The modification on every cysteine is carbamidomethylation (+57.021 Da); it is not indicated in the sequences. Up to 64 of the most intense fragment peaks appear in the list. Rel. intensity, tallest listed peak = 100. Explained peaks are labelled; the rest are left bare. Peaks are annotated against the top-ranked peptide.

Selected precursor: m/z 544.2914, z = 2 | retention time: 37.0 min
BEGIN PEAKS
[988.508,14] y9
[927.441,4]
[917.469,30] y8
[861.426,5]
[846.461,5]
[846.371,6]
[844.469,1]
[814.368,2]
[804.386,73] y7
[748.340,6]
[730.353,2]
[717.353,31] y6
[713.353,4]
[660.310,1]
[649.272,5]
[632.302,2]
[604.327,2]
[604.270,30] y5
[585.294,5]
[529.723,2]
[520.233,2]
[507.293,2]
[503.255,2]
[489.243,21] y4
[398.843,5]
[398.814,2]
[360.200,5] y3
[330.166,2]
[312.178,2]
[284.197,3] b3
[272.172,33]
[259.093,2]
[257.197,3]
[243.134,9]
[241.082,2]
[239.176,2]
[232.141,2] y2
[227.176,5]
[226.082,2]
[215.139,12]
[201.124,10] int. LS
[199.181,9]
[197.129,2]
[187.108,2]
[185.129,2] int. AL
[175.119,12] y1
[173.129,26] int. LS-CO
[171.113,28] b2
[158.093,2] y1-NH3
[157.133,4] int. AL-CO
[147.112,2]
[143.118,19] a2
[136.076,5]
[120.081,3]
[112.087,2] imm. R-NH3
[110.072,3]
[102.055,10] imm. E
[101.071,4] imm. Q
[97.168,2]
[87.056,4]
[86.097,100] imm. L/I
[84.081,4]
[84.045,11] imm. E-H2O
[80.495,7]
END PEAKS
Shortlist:
1. VALSLDEQGR (confidence 0.99)
Mods: none
Molecular formula: C45H78N14O17
Calculated mass: 1086.5669 Da
Matched intensity: 71%
Bond coverage: 9 of 9
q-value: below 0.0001
Apparently also in the isolation window: LIIVEGCQR, 2+, precursor 544.30. Ions: 227.176 b2; 520.233 y4; 649.272 y5; 748.340 y6; 861.426 y7

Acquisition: Origin (species): Schistosoma mansoni. The sample: material: esophageal fragment; time: adult, 45 days after mouse infection. The protease used was trypsin.